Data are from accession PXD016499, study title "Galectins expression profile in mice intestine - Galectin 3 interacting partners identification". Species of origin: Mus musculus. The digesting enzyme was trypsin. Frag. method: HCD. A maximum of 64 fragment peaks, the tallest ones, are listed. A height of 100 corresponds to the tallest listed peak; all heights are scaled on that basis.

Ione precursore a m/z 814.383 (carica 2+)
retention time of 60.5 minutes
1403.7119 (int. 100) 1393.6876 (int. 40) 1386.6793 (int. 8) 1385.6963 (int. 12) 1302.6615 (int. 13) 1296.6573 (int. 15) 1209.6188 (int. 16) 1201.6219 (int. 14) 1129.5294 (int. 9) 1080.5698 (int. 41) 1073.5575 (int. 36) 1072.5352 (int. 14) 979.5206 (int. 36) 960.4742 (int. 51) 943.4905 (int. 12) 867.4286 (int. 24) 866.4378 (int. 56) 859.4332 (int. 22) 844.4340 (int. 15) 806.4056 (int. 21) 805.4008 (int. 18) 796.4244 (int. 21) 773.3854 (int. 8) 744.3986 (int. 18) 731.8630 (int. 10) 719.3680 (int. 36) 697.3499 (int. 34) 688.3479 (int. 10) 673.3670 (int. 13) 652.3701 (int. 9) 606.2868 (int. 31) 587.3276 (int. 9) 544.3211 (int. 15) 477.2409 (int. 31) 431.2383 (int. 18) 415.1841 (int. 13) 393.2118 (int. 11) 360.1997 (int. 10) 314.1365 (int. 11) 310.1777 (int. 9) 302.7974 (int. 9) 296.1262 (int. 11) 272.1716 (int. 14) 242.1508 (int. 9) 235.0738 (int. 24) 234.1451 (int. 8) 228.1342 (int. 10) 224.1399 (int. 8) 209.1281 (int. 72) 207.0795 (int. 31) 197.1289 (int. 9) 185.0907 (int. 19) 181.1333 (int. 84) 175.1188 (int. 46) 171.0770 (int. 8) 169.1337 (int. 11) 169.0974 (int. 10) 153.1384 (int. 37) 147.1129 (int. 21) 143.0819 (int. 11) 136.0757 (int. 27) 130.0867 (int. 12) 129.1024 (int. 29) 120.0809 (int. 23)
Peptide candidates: {"M[Oxidation]SPSETLFLESTNR": "99%"}
PTMs: oxidation on M1; Monoisotopic mass: 1626.7559 Da; Share of listed intensity explained: 36%; Backbone bonds with an ion: 10 of 13; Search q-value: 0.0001; Taxon: Mus musculus; Measured neutral mass: 1626.751 Da; Order not shown by the fragments: M1-S2, S11-N13
Peak assignments: 175.1188 is y_1+, 477.2409 is y_4+, 606.2868 is y_5+, 719.3680 is y_6+, 866.4378 is y_7+, 979.5206 is y_8+, 1080.5698 is y_9+, 1209.6188 is y_10+, 1296.6573 is y_11+, 1393.6876 is y_12+, 697.3499 is y_12++, 235.0738 is b_2+, 688.3479 is y_12-H2O++, 731.8630 is y_13-H2O++, 171.0770 is b_2-CH4SO+, 207.0795 is a_2+, 296.1262 is internal-PSE-H2O, 314.1365 is internal-PSE, 415.1841 is internal-PSET, 120.0809 is immonium F